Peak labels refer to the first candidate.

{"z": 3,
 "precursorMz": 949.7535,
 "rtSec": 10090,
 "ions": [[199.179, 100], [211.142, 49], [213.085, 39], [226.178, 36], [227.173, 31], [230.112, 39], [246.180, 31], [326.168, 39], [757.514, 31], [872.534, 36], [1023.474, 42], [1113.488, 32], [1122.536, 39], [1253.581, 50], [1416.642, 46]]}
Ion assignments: y8 1023.474, y9 1122.536, y10 1253.581, y11 1416.642, internal DPL 326.168
Proposed peptide: DNDPLFWGDELEYMVVDFDDKER
ID confidence: low, 60%
Alternative assignments: none of these (low, 40%)

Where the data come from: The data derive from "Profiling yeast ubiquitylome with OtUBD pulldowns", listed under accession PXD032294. This sample is of Saccharomyces cerevisiae origin. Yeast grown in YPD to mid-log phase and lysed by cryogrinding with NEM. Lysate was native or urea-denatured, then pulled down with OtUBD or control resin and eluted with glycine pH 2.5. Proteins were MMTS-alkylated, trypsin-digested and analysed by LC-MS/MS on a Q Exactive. Sample details: material: whole cell lysate, affinity pulldown eluate; medium: YPD; time: mid-exponential phase. The peptides come from proteins digested with trypsin. Source instrument: Q Exactive.